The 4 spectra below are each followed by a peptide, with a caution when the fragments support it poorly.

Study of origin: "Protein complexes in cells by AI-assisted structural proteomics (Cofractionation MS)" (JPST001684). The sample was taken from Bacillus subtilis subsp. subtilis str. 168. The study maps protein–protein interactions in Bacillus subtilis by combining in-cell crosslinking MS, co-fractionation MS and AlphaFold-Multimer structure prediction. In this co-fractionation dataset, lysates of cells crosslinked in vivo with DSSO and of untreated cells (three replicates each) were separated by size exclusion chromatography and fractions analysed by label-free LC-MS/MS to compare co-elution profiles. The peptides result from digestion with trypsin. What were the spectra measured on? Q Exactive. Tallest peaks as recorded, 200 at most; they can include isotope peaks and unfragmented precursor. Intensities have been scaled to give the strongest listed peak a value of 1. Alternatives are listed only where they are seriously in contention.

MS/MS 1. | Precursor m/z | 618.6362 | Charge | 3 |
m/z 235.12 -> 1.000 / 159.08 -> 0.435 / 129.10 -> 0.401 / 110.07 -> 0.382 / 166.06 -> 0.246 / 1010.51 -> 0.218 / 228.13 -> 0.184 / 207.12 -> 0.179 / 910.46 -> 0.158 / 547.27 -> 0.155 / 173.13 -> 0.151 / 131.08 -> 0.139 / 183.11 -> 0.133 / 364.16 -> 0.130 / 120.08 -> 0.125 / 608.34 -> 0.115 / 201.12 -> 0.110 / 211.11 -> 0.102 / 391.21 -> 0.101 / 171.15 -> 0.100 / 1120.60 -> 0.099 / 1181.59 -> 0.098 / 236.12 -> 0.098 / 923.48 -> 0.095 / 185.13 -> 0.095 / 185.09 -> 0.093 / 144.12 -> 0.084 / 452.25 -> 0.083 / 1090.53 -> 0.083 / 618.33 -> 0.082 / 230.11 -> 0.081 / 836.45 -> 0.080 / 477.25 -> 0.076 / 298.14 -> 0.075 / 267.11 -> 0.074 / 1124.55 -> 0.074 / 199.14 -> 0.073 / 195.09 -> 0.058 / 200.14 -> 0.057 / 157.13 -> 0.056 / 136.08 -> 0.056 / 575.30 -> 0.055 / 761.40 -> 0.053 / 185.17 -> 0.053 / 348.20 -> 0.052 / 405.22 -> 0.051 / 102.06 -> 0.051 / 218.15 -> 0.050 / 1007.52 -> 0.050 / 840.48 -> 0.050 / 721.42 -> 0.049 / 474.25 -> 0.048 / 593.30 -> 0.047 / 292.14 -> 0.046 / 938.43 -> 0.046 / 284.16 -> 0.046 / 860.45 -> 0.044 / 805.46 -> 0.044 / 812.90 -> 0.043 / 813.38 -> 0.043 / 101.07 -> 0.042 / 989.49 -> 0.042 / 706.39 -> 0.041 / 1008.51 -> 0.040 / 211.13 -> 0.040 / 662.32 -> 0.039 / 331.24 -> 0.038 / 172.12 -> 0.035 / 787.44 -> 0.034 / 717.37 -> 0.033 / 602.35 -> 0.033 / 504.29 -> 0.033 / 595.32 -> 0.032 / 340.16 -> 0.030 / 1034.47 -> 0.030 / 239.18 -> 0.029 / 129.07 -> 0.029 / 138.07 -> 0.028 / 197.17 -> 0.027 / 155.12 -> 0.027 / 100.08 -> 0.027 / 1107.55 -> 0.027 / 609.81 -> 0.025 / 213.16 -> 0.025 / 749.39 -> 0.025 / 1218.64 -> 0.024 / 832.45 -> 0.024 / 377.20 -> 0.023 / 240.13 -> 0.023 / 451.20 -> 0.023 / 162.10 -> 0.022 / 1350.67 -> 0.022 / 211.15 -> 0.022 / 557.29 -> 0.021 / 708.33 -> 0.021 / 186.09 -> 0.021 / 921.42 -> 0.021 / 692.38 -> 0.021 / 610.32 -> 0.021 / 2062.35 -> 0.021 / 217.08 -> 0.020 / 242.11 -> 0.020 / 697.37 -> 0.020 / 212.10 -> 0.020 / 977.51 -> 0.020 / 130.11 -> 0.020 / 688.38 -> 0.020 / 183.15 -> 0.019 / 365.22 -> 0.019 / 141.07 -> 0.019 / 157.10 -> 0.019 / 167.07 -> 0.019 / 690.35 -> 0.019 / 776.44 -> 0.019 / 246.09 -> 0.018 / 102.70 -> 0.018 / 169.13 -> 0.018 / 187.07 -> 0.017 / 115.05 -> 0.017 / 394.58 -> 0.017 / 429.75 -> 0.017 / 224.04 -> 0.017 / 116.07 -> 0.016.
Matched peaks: y2 +AK = 218.15; y3 +L = 331.24; y6 +AAE = 602.35; y7 +D = 717.37; y8 +E(me) = 860.45; y9 +E = 989.49; y10 +T = 1090.53; y11 +K = 1218.64; y11^2 = 609.81; y15^2 = 812.90; b2 +TG = 159.08; b3 +A = 230.11; y1-H2O = 129.10; y2-H2O = 200.14; y2-NH3 = 201.12; b2-H2O = 141.07; b3-H2O = 212.10; b5-H2O = 340.16; a2 = 131.08; E immonium = 102.06; F immonium = 120.08; y1-H2O isotope = 130.11; y11^2 isotope = 610.32
Match: TGAGAFMKTEE(me)DAAELAK
Confidence: 80%
Other contenders: TGAGAFMKTE(me)EDAAELAK (5%)
The peaks do not settle the modification site.
From protein: Pyrimidine-nucleoside phosphorylase (pdp, P39142)

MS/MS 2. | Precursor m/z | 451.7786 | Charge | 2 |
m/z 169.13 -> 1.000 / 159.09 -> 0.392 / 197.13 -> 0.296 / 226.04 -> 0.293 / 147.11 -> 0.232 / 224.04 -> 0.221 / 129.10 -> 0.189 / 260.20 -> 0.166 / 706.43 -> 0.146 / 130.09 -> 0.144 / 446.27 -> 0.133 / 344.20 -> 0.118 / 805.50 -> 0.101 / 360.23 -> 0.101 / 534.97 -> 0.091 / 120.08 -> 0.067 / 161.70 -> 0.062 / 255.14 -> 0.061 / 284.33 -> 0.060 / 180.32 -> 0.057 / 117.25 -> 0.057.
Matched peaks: y1 +K = 147.11; y2 +L = 260.20; y3 +W = 446.27; y5 +FL = 706.43; y6 +V = 805.50; b2 +PV = 197.13; b3 +F = 344.20; y1-H2O = 129.10; y1-NH3 = 130.09; a2 = 169.13; F immonium = 120.08; W immonium = 159.09
Match: PVFLWLK
Confidence: 90%
Other contenders: PVLFWIK (5%)
Different peptides fit this precursor.
Modifications: none; Explained intensity: 75%; Bonds covered: 6 of 6; From protein: 2-succinyl-5-enolpyruvyl-6-hydroxy-3-cyclohexene-1-carboxylate synthase (menD, P23970)

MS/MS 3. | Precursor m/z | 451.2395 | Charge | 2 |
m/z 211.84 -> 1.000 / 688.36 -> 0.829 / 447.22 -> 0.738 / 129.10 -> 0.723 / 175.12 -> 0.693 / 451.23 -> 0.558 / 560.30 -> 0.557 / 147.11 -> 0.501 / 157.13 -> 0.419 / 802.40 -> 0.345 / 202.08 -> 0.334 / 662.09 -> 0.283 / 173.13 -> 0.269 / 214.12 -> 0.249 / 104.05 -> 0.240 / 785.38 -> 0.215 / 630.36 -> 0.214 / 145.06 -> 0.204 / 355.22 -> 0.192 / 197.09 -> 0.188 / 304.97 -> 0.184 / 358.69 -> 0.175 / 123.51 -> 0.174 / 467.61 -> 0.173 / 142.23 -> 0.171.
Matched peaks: y1 +R = 175.12; y3 +E(me)E = 447.22; y4 +I = 560.30; y5 +Q = 688.36; y6 +N = 802.40; b2 +VN = 214.12; y6-NH3 = 785.38; b2-NH3 = 197.09
Match: VNQIE(me)ER
Confidence: 45%
Other contenders: VNQIEE(me)R (45%)
The peaks do not settle the modification site.
From protein: DNA mismatch repair protein MutS (mutS, P49849)

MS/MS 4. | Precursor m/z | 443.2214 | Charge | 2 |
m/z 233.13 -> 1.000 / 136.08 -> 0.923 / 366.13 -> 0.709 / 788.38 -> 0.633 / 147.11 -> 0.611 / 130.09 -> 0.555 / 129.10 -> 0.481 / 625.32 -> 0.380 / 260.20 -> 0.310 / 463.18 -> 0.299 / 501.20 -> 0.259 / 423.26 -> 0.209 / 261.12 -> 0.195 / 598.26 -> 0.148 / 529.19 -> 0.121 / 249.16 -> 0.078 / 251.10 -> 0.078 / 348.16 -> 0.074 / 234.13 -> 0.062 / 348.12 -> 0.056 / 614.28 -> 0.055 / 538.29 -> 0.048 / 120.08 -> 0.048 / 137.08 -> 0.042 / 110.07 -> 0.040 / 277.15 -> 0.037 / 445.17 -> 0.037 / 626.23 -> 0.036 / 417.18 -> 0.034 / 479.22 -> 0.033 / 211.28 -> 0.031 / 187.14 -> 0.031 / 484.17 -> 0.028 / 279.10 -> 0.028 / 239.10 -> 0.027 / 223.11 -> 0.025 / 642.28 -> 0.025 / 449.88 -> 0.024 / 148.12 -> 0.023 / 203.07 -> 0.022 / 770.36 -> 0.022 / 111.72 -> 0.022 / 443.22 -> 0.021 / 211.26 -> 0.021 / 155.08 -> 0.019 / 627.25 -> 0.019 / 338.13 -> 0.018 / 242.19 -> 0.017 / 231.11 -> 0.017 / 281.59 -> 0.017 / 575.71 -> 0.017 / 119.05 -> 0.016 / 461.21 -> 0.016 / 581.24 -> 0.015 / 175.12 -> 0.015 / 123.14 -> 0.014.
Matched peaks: y1 +K = 147.11; y2 +I = 260.20; y3 +Y = 423.26; y4 +D = 538.29; y5 +S = 625.32; y6 +Y = 788.38; b2 +PY = 261.12; b3 +S = 348.16; b4 +D = 463.18; y1-H2O = 129.10; y1-NH3 = 130.09; y2-H2O = 242.19; y6-H2O = 770.36; b4-H2O = 445.17; a2 = 233.13; p^2 = 443.22; internal SD = 203.07; internal YS-CO = 223.11; internal YI-CO = 249.16; internal YS = 251.10; internal YI = 277.15; internal DY = 279.10; internal YSD-H2O = 348.12; internal YSD = 366.13; internal SDYI = 479.22; internal YSDY = 529.19; Y immonium = 136.08; Y immonium isotope = 137.08; y1 isotope = 148.12; a2 isotope = 234.13
Match: PYSDYIK
Confidence: 99%
Other contenders: -
Modifications: none; Explained intensity: 88%; Bonds covered: 6 of 6; From protein: Surfactin synthase subunit 2 (srfAB, Q04747)